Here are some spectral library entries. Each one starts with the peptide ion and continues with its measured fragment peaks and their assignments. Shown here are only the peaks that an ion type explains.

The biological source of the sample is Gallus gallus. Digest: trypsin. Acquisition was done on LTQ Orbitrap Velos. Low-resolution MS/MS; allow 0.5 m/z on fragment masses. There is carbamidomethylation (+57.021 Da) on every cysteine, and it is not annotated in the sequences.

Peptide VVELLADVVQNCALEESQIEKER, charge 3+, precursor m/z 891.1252
- mz = 441.31; RelativeIntensity = 3; assignment = b(4)
- mz = 526.40; RelativeIntensity = 3; assignment = a(5)
- mz = 554.42; RelativeIntensity = 5; assignment = b(5)
- mz = 625.52; RelativeIntensity = 3; assignment = b(6)
- mz = 740.39; RelativeIntensity = 4; assignment = b(7)
- mz = 803.42; RelativeIntensity = 20; assignment = y(13)++
- mz = 839.59; RelativeIntensity = 5; assignment = b(8)
- mz = 840.71; RelativeIntensity = 3; assignment = b(8) isotope
- mz = 917.19; RelativeIntensity = 48; assignment = y(15)++
- mz = 938.65; RelativeIntensity = 5; assignment = b(9)
- mz = 939.60; RelativeIntensity = 2; assignment = b(9) isotope
- mz = 966.77; RelativeIntensity = 25; assignment = y(16)++
- mz = 1024.23; RelativeIntensity = 51; assignment = y(17)++
- mz = 1059.77; RelativeIntensity = 100; assignment = y(18)++
- mz = 1066.65; RelativeIntensity = 2; assignment = b(10)
- mz = 1116.31; RelativeIntensity = 33; assignment = y(19)++
- mz = 1172.86; RelativeIntensity = 13; assignment = y(20)++
- mz = 1237.40; RelativeIntensity = 17; assignment = y(21)++
Posterior probability: 0.99

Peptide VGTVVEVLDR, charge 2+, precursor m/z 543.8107
- mz = 175.05; RelativeIntensity = 3; assignment = y(1)
- mz = 240.16; RelativeIntensity = 7; assignment = b(3)-H2O
- mz = 258.18; RelativeIntensity = 3; assignment = b(3)
- mz = 290.17; RelativeIntensity = 9; assignment = y(2)
- mz = 329.30; RelativeIntensity = 4; assignment = a(4)
- mz = 339.24; RelativeIntensity = 16; assignment = b(4)-H2O
- mz = 357.27; RelativeIntensity = 9; assignment = b(4)
- mz = 403.25; RelativeIntensity = 17; assignment = y(3)
- mz = 404.26; RelativeIntensity = 4; assignment = y(3) isotope
- mz = 438.27; RelativeIntensity = 14; assignment = b(5)-H2O
- mz = 439.27; RelativeIntensity = 4; assignment = b(5)-H2O isotope
- mz = 456.85; RelativeIntensity = 100; assignment = y(8)-H2O++
- mz = 465.78; RelativeIntensity = 6; assignment = y(8)++
- mz = 485.40; RelativeIntensity = 17; assignment = y(9)-H2O++ or y(4)-NH3
- mz = 502.31; RelativeIntensity = 23; assignment = y(4)
- mz = 503.33; RelativeIntensity = 4; assignment = y(4) isotope
- mz = 567.28; RelativeIntensity = 8; assignment = b(6)-H2O
- mz = 568.34; RelativeIntensity = 2; assignment = b(6)-H2O isotope
- mz = 585.34; RelativeIntensity = 3; assignment = b(6)
- mz = 613.32; RelativeIntensity = 4; assignment = y(5)-H2O
- mz = 631.38; RelativeIntensity = 54; assignment = y(5)
- mz = 632.38; RelativeIntensity = 16; assignment = y(5) isotope
- mz = 666.37; RelativeIntensity = 5; assignment = b(7)-H2O
- mz = 684.53; RelativeIntensity = 4; assignment = b(7)
- mz = 730.44; RelativeIntensity = 80; assignment = y(6)
- mz = 731.46; RelativeIntensity = 32; assignment = y(6) isotope
- mz = 779.50; RelativeIntensity = 5; assignment = b(8)-H2O
- mz = 797.53; RelativeIntensity = 4; assignment = b(8)
- mz = 798.56; RelativeIntensity = 2; assignment = b(8) isotope
- mz = 829.53; RelativeIntensity = 14; assignment = y(7)
- mz = 830.48; RelativeIntensity = 4; assignment = y(7) isotope
- mz = 894.62; RelativeIntensity = 2; assignment = b(9)-H2O
- mz = 930.54; RelativeIntensity = 5; assignment = y(8)
- mz = 987.56; RelativeIntensity = 4; assignment = y(9)
Posterior probability: 0.99

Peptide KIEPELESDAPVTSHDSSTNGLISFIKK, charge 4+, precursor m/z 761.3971
- mz = 597.39; RelativeIntensity = 7; assignment = b(5)
- mz = 622.47; RelativeIntensity = 14; assignment = y(5)
- mz = 623.52; RelativeIntensity = 5; assignment = y(5) isotope
- mz = 644.66; RelativeIntensity = 39; assignment = y(18)+++
- mz = 668.37; RelativeIntensity = 20; assignment = y(19)+++
- mz = 710.49; RelativeIntensity = 9; assignment = b(6)
- mz = 735.52; RelativeIntensity = 25; assignment = y(6)
- mz = 736.58; RelativeIntensity = 7; assignment = y(6) isotope
- mz = 817.62; RelativeIntensity = 9; assignment = y(15)++ or b(15)++
- mz = 839.53; RelativeIntensity = 4; assignment = b(7)
- mz = 868.23; RelativeIntensity = 25; assignment = y(16)++
- mz = 891.70; RelativeIntensity = 22; assignment = y(25)+++
- mz = 918.49; RelativeIntensity = 6; assignment = b(17)++
- mz = 966.33; RelativeIntensity = 100; assignment = y(18)++ or b(27)+++
- mz = 1041.53; RelativeIntensity = 12; assignment = b(9)
- mz = 1042.65; RelativeIntensity = 7; assignment = b(9) isotope
- mz = 1059.19; RelativeIntensity = 8; assignment = y(20)++
- mz = 1098.28; RelativeIntensity = 27; assignment = b(21)++
- mz = 1102.72; RelativeIntensity = 11; assignment = y(21)++ or y(10)-H2O
- mz = 1112.62; RelativeIntensity = 12; assignment = b(10)
- mz = 1154.81; RelativeIntensity = 12; assignment = b(22)++
- mz = 1167.17; RelativeIntensity = 4; assignment = y(22)++
- mz = 1223.89; RelativeIntensity = 4; assignment = y(23)++
Posterior probability: 0.99

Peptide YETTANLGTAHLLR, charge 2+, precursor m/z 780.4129
- mz = 265.22; RelativeIntensity = 9; assignment = a(2)
- mz = 293.11; RelativeIntensity = 8; assignment = b(2)
- mz = 376.21; RelativeIntensity = 7; assignment = b(3)-H2O
- mz = 394.34; RelativeIntensity = 9; assignment = b(3)
- mz = 401.38; RelativeIntensity = 14; assignment = y(3)
- mz = 477.24; RelativeIntensity = 11; assignment = b(4)-H2O
- mz = 533.39; RelativeIntensity = 13; assignment = y(10)++
- mz = 538.39; RelativeIntensity = 56; assignment = y(4)
- mz = 539.41; RelativeIntensity = 15; assignment = y(4) isotope
- mz = 548.35; RelativeIntensity = 9; assignment = b(5)-H2O
- mz = 584.04; RelativeIntensity = 18; assignment = y(11)++
- mz = 609.37; RelativeIntensity = 48; assignment = y(5)
- mz = 610.39; RelativeIntensity = 15; assignment = y(5) isotope
- mz = 634.56; RelativeIntensity = 90; assignment = y(12)++
- mz = 663.32; RelativeIntensity = 10; assignment = b(6)-NH3
- mz = 699.12; RelativeIntensity = 13; assignment = y(13)++
- mz = 710.49; RelativeIntensity = 36; assignment = y(6)
- mz = 711.63; RelativeIntensity = 15; assignment = y(6) isotope
- mz = 749.50; RelativeIntensity = 24; assignment = y(7)-H2O
- mz = 750.50; RelativeIntensity = 28; assignment = y(7)-NH3
- mz = 880.60; RelativeIntensity = 64; assignment = y(8)
- mz = 881.61; RelativeIntensity = 27; assignment = y(8) isotope
- mz = 977.65; RelativeIntensity = 9; assignment = y(9)-NH3
- mz = 994.63; RelativeIntensity = 100; assignment = y(9)
- mz = 995.60; RelativeIntensity = 51; assignment = y(9) isotope
- mz = 1065.66; RelativeIntensity = 38; assignment = y(10)
- mz = 1066.67; RelativeIntensity = 24; assignment = y(10) isotope
- mz = 1159.66; RelativeIntensity = 12; assignment = b(11)
- mz = 1166.78; RelativeIntensity = 17; assignment = y(11)
- mz = 1167.73; RelativeIntensity = 13; assignment = y(11) isotope
- mz = 1267.75; RelativeIntensity = 17; assignment = y(12)
- mz = 1268.70; RelativeIntensity = 10; assignment = y(12) isotope
- mz = 1272.71; RelativeIntensity = 12; assignment = b(12)
- mz = 1385.72; RelativeIntensity = 12; assignment = b(13)
- mz = 1386.70; RelativeIntensity = 8; assignment = b(13) isotope
Posterior probability: 0.99